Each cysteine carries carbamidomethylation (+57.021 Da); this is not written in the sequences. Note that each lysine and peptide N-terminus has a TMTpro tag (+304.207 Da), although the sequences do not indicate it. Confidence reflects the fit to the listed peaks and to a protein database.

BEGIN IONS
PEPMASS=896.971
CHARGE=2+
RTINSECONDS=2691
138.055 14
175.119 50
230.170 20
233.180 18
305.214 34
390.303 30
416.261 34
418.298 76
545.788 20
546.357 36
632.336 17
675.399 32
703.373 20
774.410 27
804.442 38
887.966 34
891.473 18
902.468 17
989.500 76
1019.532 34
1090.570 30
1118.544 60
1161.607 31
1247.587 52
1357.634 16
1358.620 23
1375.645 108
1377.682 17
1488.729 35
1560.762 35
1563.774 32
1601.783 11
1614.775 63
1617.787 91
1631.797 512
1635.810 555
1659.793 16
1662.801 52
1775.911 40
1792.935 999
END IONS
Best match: LQEESQAASEQLR [0.99]
Mods: only the fixed ones | Chemical formula: C68[13C]7H126N20[15N]2O28 | Calculated mass: 1791.9287 Da | Intensity explained: 56% | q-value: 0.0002 | Source protein: Signal-induced proliferation-associated 1 like 3 (Sipa1l3, F1LYG2)
Annotation:
y1: 175.119
tag ion: 305.214
a1: 390.303
y3: 416.261
b1: 418.298
b2: 546.357
y5: 632.336
b3: 675.399
y6: 703.373
y7: 774.410
b4: 804.442
precursor-H2O^2: 887.966
b5: 891.473
y8: 902.468
y9: 989.500
b6: 1019.532
b7: 1090.570
y10: 1118.544
b8: 1161.607
y11: 1247.587
y12-H2O: 1357.634
y12-NH3: 1358.620
y12: 1375.645
b10: 1377.682
b12-NH3: 1601.783
precursor: 1792.935

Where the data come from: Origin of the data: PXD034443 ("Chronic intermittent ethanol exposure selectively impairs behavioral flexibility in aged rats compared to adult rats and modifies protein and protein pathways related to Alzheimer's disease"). Sample: Rattus norvegicus. enzyme=trypsin. Mass spectrometer: Q Exactive HF.